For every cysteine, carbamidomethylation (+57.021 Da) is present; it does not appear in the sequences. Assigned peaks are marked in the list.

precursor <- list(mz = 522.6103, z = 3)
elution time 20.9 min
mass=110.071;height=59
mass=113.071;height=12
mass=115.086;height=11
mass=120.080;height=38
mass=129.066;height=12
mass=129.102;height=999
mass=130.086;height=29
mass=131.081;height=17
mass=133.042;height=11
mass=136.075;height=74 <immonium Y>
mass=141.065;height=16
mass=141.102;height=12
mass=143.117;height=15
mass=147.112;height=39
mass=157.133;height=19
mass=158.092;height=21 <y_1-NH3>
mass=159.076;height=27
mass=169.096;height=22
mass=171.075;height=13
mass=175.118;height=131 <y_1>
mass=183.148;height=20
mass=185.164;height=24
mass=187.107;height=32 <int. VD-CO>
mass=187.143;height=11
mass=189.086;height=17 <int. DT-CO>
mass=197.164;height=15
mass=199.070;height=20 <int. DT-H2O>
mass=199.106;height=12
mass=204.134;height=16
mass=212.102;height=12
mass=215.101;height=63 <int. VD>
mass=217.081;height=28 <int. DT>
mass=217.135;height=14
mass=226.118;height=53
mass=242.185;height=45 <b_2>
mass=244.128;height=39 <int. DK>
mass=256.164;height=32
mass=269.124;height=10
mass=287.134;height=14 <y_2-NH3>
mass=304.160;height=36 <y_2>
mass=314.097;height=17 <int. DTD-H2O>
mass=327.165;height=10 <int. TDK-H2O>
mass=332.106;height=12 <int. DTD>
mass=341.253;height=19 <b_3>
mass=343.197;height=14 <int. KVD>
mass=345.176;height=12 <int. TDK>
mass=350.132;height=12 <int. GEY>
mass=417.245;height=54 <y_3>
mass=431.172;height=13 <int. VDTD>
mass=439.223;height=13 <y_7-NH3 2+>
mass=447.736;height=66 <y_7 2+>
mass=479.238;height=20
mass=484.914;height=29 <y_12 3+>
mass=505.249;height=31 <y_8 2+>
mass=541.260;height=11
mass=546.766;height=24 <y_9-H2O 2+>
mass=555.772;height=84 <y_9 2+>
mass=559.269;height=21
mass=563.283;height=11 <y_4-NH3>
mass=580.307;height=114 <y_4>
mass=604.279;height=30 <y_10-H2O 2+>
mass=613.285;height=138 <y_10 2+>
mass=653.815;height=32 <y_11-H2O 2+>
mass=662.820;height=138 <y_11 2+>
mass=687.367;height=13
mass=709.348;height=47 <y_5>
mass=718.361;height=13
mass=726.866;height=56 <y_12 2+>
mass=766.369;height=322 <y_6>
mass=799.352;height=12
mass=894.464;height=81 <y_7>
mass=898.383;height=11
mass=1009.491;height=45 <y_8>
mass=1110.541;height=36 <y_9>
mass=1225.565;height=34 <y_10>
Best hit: IKVDTDKGEYIER
Reliability: 0.99
Modified residues: none
Calculated monoisotopic mass: 1564.8097 Da
Error: -0.4 ppm
From protein: Elongation factor P (PTTT1_LOCUS33226, A0A8J9TGI2)
Residues: 95-107
Measured neutral mass: 1564.809 Da
Stretches of unproven order: none

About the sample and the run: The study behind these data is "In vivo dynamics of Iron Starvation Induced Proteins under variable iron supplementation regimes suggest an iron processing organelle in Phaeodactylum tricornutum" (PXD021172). The sample was taken from Phaeodactylum tricornutum. Sample details: material: cells. The proteins were cleaved with trypsin. Instrument = Q Exactive Plus.